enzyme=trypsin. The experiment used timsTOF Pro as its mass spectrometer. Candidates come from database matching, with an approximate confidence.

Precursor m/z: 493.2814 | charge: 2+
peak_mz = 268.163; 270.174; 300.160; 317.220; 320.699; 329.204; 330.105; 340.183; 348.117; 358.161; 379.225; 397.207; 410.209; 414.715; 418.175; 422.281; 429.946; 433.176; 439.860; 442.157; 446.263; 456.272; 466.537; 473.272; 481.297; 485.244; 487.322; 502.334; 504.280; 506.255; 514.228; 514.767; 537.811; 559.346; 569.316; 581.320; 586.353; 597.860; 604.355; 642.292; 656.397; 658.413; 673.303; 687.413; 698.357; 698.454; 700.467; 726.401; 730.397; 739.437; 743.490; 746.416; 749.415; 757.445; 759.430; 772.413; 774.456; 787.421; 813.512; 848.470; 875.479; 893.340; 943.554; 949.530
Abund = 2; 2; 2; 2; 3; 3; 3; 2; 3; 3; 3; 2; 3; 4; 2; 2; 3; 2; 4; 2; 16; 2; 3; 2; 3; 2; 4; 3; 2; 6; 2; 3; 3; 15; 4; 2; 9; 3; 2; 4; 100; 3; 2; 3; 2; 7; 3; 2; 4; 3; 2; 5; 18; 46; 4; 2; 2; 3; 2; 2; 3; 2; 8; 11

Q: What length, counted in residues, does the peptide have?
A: The peptide has 9 residues.

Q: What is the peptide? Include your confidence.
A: EVTPLEGLK
Probability correct: 0.99

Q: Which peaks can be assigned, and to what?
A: y(3) = 317.220; y(4) = 446.263; y(5) = 559.346; y(6) = 656.397; y(7) = 757.445; y(7)²⁺ = 379.225; y(7)-H2O = 739.437; internal PLEG = 397.207